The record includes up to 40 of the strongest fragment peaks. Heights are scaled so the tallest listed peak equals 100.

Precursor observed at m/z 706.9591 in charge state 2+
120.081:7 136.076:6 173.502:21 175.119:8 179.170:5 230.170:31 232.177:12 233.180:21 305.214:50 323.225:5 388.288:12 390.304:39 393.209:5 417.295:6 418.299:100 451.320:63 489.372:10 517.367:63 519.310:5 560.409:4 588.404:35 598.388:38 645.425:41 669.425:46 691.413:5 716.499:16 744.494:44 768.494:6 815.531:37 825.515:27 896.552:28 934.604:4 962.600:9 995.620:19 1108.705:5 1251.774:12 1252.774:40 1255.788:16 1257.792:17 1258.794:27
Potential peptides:
- [+304.2071]-LVAGVAFK[+304.2071] [very high, 99%]
Modified residues: a TMTpro tag on the N-terminus and a TMTpro tag on K8
Elemental formula: C55[13C]14H115N11[15N]4O15
Annotated peaks:
451.320 y1
598.388 y2
669.425 y3
768.494 y4
825.515 y5
896.552 y6
995.620 y7
418.299 b1
517.367 b2
588.404 b3
645.425 b4
744.494 b5
815.531 b6
962.600 b7
390.304 a1
489.372 a2
560.409 a3
716.499 a5
934.604 a7
120.081 imm. F
305.214 tag ion

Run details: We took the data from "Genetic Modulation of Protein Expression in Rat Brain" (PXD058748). The material is from Rattus norvegicus. The sample: material: whole brain. Cleavage enzyme: trypsin. Note that the data were acquired on Orbitrap Fusion with HCD fragmentation.